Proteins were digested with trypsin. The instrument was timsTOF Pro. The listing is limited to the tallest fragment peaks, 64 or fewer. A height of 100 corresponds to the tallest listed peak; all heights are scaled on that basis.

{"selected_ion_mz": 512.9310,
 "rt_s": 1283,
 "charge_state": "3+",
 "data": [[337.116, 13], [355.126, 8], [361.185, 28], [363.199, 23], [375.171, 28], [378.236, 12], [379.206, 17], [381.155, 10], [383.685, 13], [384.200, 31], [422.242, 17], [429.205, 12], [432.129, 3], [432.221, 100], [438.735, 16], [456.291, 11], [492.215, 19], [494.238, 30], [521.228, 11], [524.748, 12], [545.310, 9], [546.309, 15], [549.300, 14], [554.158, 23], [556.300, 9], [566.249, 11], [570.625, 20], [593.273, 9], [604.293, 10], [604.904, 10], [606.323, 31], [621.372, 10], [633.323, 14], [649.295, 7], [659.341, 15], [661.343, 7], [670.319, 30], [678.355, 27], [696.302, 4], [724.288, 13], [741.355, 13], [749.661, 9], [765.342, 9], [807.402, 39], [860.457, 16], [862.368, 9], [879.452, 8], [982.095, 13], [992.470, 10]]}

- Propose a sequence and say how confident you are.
    LQHDLAEANIAGER, near certain, 99%

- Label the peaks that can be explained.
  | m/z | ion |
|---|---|
| 432.221 | y4 |
| 807.402 | b7 |
| 494.238 | b4 |
| 361.185 | y3 |
| 678.355 | b6 |
| 379.206 | b3 |
| 659.341 | y6 |
| 381.155 | internal-QHD |
| 992.470 | b9 |
| 545.310 | y5 |
| 661.343 | b6-NH3 |

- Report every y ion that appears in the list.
  y3, y4, y5 and y6.

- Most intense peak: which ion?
  The peak at m/z 432.221 belongs to y4, i.e. the last 4 residues (AGER), charge 1+.

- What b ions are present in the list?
  b3, b4, b6, b7 and b9.

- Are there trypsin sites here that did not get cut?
  Missed cleavages: none.